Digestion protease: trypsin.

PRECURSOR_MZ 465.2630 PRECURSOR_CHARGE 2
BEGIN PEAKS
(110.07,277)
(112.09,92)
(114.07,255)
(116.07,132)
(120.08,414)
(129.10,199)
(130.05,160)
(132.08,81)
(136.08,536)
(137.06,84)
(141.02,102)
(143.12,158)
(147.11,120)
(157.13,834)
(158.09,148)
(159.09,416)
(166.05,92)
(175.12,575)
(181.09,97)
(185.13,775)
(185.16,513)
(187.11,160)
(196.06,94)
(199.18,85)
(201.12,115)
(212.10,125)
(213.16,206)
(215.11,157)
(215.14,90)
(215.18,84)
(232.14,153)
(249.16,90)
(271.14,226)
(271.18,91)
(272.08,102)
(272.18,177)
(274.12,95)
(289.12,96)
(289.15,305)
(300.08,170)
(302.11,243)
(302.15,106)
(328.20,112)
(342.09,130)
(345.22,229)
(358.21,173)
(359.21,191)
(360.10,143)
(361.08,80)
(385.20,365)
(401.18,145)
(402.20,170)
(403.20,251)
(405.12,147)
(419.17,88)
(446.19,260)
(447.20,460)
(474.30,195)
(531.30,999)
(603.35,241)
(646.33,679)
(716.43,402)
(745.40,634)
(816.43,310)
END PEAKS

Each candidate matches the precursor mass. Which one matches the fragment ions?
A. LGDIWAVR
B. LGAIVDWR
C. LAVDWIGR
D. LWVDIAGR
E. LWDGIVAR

C

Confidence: strong
Also possible: IAVDWIGR [very weak]
Annotated peaks for the first candidate: 175.12 is y1, 232.14 is y2, 345.22 is y3, 531.30 is y4, 646.33 is y5, 745.40 is y6, 816.43 is y7, 185.13 is b2, 158.09 is y1-NH3, 215.11 is y2-NH3, 328.20 is y3-NH3, 157.13 is a2, 401.18 is int. VDW, 112.09 is immonium R-NH3, 159.09 is immonium W